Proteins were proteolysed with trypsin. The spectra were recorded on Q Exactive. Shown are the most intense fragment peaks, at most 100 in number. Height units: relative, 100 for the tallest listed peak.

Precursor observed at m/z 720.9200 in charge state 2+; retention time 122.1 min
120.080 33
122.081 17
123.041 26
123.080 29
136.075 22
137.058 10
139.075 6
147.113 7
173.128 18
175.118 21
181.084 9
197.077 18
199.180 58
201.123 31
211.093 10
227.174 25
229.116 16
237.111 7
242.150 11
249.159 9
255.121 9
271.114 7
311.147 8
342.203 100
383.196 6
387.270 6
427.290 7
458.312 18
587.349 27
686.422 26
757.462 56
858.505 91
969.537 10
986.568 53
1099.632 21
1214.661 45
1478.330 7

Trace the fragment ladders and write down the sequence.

From precursor m/z 720.9200 and charge 2+, the neutral mass comes to 1439.825 Da.

Here is the y series, read from the C-terminus and starting from water plus a proton (19.018):
y1 175.118: +156.100 = R
y3 387.270: +212.152 = a gap that fits L/I + V (order open)
y4 458.312: +71.042 = A
y5 587.349: +129.037 = E
y6 686.422: +99.073 = V
y7 757.462: +71.040 = A
y8 858.505: +101.043 = T
y9 986.568: +128.063 = Q
y11 1214.661: +228.093 = a gap that fits D + L/I, or E + V, or M + P, or N + N (order open)
Gap between the last y ion and the whole peptide (MH+): 226.17 = a gap consistent with L/I + L/I

b ladder from the N-terminus, baseline proton = 1.007:
b2 227.174: +226.167 = a gap consistent with L/I + L/I
b3 342.203: +115.029 = D

Given the precursor mass, the b ion at 342.203 and the y ion at 986.568 break bonds that are 113.07 apart: L/I

Together the steps give (226.167 Da)DLQTAVEA(212.152 Da)R, with each open stretch written as its mass. Mass does not tell L from I, so L stands for either.

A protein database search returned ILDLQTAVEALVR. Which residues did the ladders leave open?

226.167: IL, 226.168 by calculation
212.152: LV, 212.152 by calculation
Whole peptide: calculated 1439.835 Da, measured 1439.825.

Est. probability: 90%
Peaks accounted for: [(175.118, "y1+"), (199.180, "a2+"), (201.123, "int. LD-CO"), (227.174, "b2+"), (229.116, "int. LD"), (242.150, "int. LQ"), (342.203, "b3+"), (387.270, "y3+"), (458.312, "y4+"), (587.349, "y5+"), (686.422, "y6+"), (757.462, "y7+"), (858.505, "y8+"), (969.537, "y9-NH3+"), (986.568, "y9+"), (1099.632, "y10+"), (1214.661, "y11+")]